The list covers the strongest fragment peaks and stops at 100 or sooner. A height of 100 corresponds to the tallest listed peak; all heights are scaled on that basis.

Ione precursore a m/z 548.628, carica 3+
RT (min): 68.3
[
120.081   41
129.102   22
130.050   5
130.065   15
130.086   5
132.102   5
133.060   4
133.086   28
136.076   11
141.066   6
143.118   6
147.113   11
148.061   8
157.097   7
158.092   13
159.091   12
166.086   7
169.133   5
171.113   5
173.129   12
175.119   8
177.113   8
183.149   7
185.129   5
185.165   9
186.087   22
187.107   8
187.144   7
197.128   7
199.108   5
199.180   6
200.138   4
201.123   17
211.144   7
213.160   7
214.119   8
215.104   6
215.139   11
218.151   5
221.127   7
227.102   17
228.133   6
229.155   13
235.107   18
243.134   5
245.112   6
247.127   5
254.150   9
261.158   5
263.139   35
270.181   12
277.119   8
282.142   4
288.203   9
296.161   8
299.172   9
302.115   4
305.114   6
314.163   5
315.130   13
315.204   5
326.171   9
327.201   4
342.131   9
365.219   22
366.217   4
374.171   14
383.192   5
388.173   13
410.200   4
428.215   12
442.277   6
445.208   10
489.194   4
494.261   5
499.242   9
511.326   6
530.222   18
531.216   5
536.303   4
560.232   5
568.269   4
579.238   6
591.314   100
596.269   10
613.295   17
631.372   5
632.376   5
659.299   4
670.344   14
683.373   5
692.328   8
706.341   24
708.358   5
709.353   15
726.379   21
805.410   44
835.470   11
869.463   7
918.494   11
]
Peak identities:
mz,ion
147.113,y1
218.151,y2
365.219,y3
494.261,y4
591.314,y5
296.161,y5++
706.341,y6
805.410,y7
918.494,y8
186.087,b2
315.130,b3
428.215,b4
613.295,b6
726.379,b7
129.102,y1-H2O
130.086,y1-NH3
200.138,y2-H2O
201.123,y2-NH3
410.200,b4-H2O
596.269,b6-NH3
709.353,b7-NH3
158.092,a2
185.129,int. LA
185.165,int. LV-CO
187.107,int. VD-CO
199.108,int. PE-CO
213.160,int. LV
215.104,int. VD
215.139,int. EL-CO
227.102,int. PE
228.133,int. NL
243.134,int. EL
277.119,int. EF
299.172,int. LAN
342.131,int. DPE
374.171,int. PEF
445.208,int. PEFA
120.081,imm. F
Leading candidate: NAELANLLVDPEFAK, probability 99%
Modifications: none
Molecular formula: C74H118N18O24
Calculated mass: 1642.8566 Da
Protein match: 6-phosphogluconate dehydrogenase, decarboxylating 2 (PGD2, Q9FWA3)
Residues: 392-406
Measured neutral mass: 1642.862 Da
Order not shown by the fragments: N1-A2, A5-N6

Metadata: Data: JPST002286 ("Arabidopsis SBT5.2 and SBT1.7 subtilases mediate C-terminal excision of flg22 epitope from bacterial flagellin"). Apoplastic fluid or o-chlorophenol-extracted culture medium proteins (or gel pieces) reduced with TCEP, alkylated, Lys-C/trypsin digested, C18 desalted; flagellin digests extracted without trypsin. Nano-LC C18, Q Exactive DDA, HCD top10. Proteins were digested with trypsin. Which instrument and fragmentation? Q Exactive and HCD.